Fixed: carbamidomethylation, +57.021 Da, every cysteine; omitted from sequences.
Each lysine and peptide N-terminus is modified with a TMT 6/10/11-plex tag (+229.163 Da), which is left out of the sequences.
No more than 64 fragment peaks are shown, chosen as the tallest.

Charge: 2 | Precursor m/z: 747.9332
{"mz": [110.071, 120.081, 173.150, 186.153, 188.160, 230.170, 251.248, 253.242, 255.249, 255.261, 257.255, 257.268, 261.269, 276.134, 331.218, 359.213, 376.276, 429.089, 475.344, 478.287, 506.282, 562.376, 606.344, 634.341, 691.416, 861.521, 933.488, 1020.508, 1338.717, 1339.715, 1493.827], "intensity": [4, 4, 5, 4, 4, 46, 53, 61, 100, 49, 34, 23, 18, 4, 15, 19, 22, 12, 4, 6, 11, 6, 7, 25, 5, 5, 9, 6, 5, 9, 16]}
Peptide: EFQLGESVK (prob. 99%)
Mods: only the fixed ones | Mass error: +1.5 ppm | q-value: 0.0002 | Order taken from the database: L4-G5
Explained peaks: 120.081 F immonium, 230.170 cleaved tag, 331.218 a1, 359.213 b1, 376.276 y1, 475.344 y2, 478.287 a2, 506.282 b2, 562.376 y3, 606.344 a3, 634.341 b3, 691.416 y4, 861.521 y6, 933.488 b6

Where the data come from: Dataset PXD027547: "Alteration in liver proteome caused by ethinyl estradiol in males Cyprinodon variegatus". Species: Cyprinodon variegatus. Recorded for this sample: run type: fraction series; material: liver; sex: male; TMT mix: 5 ethinyl estradiol 100 ng/L pools and 5 solvent control (DMSO) pools; time: 7 days exposure. The digesting enzyme was trypsin. Mass spectrometer: LTQ Orbitrap Elite.